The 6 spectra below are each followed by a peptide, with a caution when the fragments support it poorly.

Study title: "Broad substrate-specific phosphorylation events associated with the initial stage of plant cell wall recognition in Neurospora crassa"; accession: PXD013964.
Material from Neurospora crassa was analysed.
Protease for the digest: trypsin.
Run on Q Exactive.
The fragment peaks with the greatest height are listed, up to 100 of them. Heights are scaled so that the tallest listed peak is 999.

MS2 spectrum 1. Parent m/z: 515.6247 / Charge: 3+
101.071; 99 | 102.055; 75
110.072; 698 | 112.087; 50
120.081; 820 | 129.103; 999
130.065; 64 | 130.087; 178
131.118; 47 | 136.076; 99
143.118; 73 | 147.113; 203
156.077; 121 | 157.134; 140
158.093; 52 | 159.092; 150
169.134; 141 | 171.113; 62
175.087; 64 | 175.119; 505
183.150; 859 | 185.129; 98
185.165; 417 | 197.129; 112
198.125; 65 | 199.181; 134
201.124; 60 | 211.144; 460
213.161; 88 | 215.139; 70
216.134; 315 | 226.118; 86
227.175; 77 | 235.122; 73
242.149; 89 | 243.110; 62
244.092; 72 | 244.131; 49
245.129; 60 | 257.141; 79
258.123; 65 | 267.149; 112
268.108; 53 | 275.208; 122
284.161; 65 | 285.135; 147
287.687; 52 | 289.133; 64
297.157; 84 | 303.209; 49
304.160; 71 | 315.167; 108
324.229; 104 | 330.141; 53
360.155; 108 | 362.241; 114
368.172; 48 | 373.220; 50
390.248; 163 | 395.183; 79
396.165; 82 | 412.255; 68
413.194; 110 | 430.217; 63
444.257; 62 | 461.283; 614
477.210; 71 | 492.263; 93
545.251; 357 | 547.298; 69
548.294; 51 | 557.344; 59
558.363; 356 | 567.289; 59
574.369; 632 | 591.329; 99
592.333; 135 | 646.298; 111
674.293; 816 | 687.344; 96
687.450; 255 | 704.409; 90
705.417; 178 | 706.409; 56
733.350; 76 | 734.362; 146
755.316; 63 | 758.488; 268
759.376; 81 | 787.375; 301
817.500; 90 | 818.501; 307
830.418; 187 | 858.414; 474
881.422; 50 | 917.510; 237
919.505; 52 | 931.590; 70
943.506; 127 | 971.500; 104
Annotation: 175.119 = y1 +R, 390.248 = y3 +SK, 461.283 = y4 +A, 574.369 = y5 +I, 287.687 = y5^2+, 687.450 = y6 +I, 758.488 = y7 +A, 545.251 = b4, 674.293 = b5 +E, 787.375 = b6 +I, 858.414 = b7 +A, 971.500 = b8 +I, 158.093 = y1-NH3, 373.220 = y3-NH3, 444.257 = y4-NH3, 557.344 = y5-NH3, 413.194 = b3-NH3, 646.298 = a5, 830.418 = a7, 943.506 = a8, 102.055 = imm. E, 112.087 = imm. R-NH3
Peptide: RIC[Carbamidomethyl]DEIAIIASKR
Match probability: 99%
Explained intensity: 32%; Bond coverage: 8 of 12; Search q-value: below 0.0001

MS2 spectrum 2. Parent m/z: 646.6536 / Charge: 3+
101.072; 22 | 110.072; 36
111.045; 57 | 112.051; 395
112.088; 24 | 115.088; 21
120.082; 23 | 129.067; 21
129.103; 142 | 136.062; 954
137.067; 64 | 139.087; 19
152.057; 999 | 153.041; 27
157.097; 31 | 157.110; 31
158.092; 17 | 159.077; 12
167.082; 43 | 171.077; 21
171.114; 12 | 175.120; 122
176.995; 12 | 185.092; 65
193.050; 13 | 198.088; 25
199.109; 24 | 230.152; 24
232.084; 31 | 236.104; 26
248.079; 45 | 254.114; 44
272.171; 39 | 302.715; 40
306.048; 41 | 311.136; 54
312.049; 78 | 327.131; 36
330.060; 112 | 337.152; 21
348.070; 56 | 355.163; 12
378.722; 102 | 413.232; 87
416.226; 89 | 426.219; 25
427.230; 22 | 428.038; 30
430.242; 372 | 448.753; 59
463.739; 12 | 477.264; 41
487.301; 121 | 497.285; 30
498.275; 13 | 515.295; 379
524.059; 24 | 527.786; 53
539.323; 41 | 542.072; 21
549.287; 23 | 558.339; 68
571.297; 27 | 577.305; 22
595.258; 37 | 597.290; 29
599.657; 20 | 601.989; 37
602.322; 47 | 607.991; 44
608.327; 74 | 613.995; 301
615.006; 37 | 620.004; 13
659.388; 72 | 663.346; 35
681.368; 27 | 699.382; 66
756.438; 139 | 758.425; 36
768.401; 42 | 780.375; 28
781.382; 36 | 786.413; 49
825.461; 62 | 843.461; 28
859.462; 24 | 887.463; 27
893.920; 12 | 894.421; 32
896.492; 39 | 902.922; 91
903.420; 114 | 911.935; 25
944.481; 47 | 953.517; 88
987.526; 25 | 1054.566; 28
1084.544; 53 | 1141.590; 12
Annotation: 175.120 = y1 +R, 430.242 = y4 +PSA, 558.339 = y5 +K, 659.388 = y6 +T, 756.438 = y7 +P, 378.722 = y7^2+, 416.226 = b4, 515.295 = b5 +V, 699.382 = b7 +PS, 786.413 = b8 +S, 887.463 = b9 +T, 944.481 = b10 +G, 157.110 = y1-H2O, 158.092 = y1-NH3, 825.461 = y8-H3PO4, 413.232 = y8-H3PO4^2+, 896.492 = y9-H3PO4, 448.753 = y9-H3PO4^2+, 953.517 = y10-H3PO4, 477.264 = y10-H3PO4^2+, 1054.566 = y11-H3PO4, 527.786 = y11-H3PO4^2+, 1141.590 = y12-H3PO4, 571.297 = y12-H3PO4^2+, 663.346 = y14-H3PO4^2+, 497.285 = b5-H2O, 498.275 = b5-NH3, 681.368 = b7-H2O, 768.401 = b8-H2O, 463.739 = b10-H2O^2+, 1084.544 = b12-H3PO4, 487.301 = a5, 859.462 = a9, 613.995 = p-H3PO4^3+, 112.088 = imm. R-NH3
Peptide: RTSAVPSSTGAS[Phospho]PTKPSAR
Match probability: 99%
Explained intensity: 37%; Bond coverage: 11 of 18

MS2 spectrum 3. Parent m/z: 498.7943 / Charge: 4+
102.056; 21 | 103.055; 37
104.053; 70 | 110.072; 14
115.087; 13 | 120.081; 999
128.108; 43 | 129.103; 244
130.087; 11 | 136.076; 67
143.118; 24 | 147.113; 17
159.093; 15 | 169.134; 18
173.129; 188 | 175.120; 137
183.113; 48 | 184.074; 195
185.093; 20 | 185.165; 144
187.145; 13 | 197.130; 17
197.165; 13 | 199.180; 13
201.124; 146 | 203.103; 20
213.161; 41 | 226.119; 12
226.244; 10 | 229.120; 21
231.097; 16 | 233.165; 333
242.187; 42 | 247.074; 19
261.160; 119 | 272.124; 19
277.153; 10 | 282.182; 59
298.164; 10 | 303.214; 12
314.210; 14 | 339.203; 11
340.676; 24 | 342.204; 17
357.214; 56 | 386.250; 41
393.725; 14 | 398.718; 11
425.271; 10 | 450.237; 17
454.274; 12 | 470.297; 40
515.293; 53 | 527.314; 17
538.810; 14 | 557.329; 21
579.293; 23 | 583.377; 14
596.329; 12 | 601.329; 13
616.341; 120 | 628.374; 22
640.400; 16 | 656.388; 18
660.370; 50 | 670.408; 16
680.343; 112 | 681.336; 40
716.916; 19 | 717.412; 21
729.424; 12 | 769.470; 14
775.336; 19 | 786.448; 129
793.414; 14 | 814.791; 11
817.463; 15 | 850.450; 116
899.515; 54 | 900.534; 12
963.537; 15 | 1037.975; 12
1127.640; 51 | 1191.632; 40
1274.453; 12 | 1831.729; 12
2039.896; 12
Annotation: 175.120 = y1 +R, 303.214 = y2 +K, 579.293 = y4 +EM[Oxidation], 680.343 = y5 +T, 340.676 = y5^2+, 793.414 = y6 +L, 850.450 = y7 +G, 963.537 = y8 +L, 538.810 = y9^2+ +L, 1191.632 = y10 +D, 596.329 = y10^2+, 660.370 = y11^2+ +K, 716.916 = y12^2+ +I, 261.160 = b2 +FL, 386.250 = y3-CH4SO, 515.293 = y4-CH4SO, 616.341 = y5-CH4SO, 729.424 = y6-CH4SO, 786.448 = y7-CH4SO, 1127.640 = y10-CH4SO, 628.374 = y11-CH4SO^2+, 899.515 = b8-NH3, 900.534 = b16-H2O^2+, 233.165 = a2, 173.129 = internal VT-CO, 183.113 = internal VT-H2O, 185.165 = internal LV-CO, 201.124 = internal VT, 203.103 = internal TE-CO, 213.161 = internal LV, 229.120 = internal DL, 231.097 = internal TE, 242.187 = internal IK, 314.210 = internal LVT, 342.204 = internal DLL, 357.214 = internal IKD, 470.297 = internal IKDL, 102.056 = imm. E, 104.053 = imm. M, 120.081 = imm. F, 717.412 = y12^2+ iso1
Peptide: FLVTVIKDLLGLTEM[Oxidation]KR
Match probability: 99%
Explained intensity: 73%; Bond coverage: 12 of 16; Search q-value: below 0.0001

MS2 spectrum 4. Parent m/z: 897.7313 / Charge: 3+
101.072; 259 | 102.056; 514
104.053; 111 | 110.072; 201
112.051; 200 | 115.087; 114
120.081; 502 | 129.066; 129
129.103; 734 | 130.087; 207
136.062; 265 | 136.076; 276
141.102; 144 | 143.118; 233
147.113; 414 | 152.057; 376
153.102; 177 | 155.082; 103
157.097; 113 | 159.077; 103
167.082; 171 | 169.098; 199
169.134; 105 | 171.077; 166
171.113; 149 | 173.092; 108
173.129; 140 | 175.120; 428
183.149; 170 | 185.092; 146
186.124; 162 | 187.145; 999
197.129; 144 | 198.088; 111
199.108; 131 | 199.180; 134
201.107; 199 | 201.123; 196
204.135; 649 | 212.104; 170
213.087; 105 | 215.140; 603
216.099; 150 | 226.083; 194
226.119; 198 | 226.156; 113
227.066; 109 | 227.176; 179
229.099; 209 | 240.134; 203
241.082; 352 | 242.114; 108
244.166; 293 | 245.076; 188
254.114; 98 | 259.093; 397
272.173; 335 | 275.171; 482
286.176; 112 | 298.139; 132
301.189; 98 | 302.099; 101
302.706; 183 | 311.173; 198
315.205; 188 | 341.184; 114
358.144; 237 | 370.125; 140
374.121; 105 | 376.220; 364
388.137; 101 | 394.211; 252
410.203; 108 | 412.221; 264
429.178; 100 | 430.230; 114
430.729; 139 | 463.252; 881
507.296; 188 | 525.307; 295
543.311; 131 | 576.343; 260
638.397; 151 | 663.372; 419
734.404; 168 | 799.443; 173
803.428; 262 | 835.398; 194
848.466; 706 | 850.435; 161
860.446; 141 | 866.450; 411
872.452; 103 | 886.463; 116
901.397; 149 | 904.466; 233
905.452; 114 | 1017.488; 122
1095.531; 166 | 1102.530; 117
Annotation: 147.113 = y1 +K, 204.135 = y2 +G, 275.171 = y3 +A, 376.220 = y4 +T, 463.252 = y5 +S, 576.343 = y6 +I, 663.372 = y7 +S, 734.404 = y8 +A, 901.397 = y9 +S[Phospho], 215.140 = b2 +TL, 286.176 = b3 +A, 430.230 = b5 +GS, 543.311 = b6 +I, 129.103 = y1-H2O, 130.087 = y1-NH3, 186.124 = y2-H2O, 803.428 = y9-H3PO4, 904.466 = y10-H3PO4, 197.129 = b2-H2O, 412.221 = b5-H2O, 525.307 = b6-H2O, 638.397 = b7-H2O, 187.145 = a2, 198.088 = internal AGS-H2O, 216.099 = internal AGS, 302.099 = internal GDE, 370.125 = internal EEE-H2O, 374.121 = internal DEE, 388.137 = internal EEE, 102.056 = imm. E
Peptide: TLAGSILGDEEEEEDTTS[Phospho]ASISTAGK
Match probability: 95%
Explained intensity: 41%; Bond coverage: 13 of 25; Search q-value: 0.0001

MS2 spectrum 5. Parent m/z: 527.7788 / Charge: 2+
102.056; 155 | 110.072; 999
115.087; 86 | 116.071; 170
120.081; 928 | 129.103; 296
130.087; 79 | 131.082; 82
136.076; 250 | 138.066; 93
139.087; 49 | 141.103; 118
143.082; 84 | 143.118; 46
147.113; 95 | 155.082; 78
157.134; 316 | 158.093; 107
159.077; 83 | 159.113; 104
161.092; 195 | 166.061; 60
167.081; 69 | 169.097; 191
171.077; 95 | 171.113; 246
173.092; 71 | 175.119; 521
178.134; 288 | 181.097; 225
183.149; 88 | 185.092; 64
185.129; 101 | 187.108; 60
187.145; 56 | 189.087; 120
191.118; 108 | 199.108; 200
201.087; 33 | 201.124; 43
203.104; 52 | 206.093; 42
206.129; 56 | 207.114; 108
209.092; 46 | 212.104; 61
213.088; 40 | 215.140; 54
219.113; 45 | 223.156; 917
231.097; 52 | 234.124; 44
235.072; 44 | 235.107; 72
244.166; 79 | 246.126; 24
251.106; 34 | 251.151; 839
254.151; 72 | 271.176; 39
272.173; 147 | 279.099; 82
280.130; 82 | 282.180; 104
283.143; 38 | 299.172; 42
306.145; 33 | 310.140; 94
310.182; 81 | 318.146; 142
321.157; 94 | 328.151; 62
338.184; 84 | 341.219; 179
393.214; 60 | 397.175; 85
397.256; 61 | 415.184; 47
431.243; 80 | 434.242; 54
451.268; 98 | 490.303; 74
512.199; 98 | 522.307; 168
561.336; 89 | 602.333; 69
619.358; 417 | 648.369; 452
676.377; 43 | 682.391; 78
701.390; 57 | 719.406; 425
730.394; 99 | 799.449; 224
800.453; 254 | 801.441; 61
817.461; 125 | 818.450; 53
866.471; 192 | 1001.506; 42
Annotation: 175.119 = y1 +R, 490.303 = y4 +TTL, 561.336 = y5 +A, 648.369 = y6 +S, 719.406 = y7 +A, 866.471 = y8 +F, 189.087 = b2 +TS, 158.093 = y1-NH3, 271.176 = y2-NH3, 701.390 = y7-H2O, 171.077 = b2-H2O, 318.146 = b3-H2O, 161.092 = a2, 306.145 = internal SFA, 120.081 = imm. F
Peptide: TSFASATTLR
Match probability: 99%
Explained intensity: 24%; Bond coverage: 6 of 9; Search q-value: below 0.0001

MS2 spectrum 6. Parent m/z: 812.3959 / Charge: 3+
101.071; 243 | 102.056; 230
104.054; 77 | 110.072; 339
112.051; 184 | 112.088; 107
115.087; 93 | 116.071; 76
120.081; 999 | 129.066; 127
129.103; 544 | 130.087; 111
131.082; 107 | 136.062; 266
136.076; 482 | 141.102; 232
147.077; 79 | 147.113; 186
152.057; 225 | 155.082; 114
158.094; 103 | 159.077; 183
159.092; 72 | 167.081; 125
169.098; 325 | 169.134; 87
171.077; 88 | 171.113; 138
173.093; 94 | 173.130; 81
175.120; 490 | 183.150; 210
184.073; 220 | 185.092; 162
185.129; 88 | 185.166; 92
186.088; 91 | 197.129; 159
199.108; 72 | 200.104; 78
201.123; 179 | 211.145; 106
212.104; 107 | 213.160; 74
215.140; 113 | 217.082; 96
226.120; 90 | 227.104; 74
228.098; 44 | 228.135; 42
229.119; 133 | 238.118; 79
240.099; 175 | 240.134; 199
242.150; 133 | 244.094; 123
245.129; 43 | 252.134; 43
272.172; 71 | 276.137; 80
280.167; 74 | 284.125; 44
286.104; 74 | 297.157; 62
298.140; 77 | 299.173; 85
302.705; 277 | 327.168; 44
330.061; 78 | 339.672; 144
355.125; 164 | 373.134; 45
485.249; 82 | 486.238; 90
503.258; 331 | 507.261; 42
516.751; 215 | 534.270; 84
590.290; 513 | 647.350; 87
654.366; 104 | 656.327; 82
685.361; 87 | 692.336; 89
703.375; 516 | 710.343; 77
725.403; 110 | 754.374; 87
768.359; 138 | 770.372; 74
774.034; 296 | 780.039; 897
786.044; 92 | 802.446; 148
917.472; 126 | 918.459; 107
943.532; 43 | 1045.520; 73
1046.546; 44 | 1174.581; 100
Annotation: 175.120 = y1 +R, 503.258 = y5, 252.134 = y5^2+, 590.290 = y6 +S, 703.375 = y7 +L, 802.446 = y8 +V, 917.472 = y9 +D, 1045.520 = y10 +Q, 1174.581 = y11 +E, 159.077 = b2 +SA, 158.094 = y1-NH3, 245.129 = y2-NH3, 485.249 = y5-H2O, 486.238 = y5-NH3, 685.361 = y7-H2O, 1046.546 = y20-H3PO4^2+, 228.098 = b3-H2O, 710.343 = b8-H3PO4, 131.082 = a2, 299.173 = internal LGQ, 355.125 = internal EQD-H2O, 373.134 = internal EQD, 101.071 = imm. Q, 102.056 = imm. E, 112.088 = imm. R-NH3
Peptide: SASS[Phospho]PLGQLQLVEQDVLSPSGSR
Match probability: 70%
Runners-up: SAS[Phospho]SPLGQLQLVEQDVLSPSGSR, probability 25%
Localization is not certain.